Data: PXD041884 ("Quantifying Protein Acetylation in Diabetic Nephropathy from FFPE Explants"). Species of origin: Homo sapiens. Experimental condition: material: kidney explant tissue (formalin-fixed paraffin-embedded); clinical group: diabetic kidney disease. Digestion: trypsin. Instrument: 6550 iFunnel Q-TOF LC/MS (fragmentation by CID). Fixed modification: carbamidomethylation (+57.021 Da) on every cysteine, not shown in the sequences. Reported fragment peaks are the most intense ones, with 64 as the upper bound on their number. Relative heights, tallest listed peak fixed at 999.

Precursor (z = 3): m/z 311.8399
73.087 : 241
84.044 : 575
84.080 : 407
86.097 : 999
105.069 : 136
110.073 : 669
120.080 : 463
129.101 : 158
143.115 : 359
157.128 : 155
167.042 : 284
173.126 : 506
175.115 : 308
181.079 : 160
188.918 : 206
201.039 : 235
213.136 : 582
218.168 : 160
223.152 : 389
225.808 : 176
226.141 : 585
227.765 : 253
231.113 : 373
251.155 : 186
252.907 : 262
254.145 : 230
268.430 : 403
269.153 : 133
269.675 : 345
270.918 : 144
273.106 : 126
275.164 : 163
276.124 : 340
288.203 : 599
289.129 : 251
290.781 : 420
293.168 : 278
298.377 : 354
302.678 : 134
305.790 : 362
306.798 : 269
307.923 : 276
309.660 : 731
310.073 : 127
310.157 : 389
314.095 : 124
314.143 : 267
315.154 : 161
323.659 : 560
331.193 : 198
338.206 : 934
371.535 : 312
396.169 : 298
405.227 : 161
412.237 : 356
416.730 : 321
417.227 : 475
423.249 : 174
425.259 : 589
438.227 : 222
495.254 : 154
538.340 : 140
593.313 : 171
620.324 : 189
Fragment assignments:
y(2): 288.203
y(3): 425.259
y(3)(2+): 213.136
y(4): 538.340
y(4)(2+): 269.675
b(3): 396.169
b(5)(2+): 323.659
a(1): 84.044
imm. L/I: 86.097
imm. H: 110.073
imm. F: 120.080
Interpretation: (-17.03)-QHFLHLR (prob. 0.60); or (-17.03)-QFHLHLR (prob. 0.10)
Two adjacent residues could be the other way round.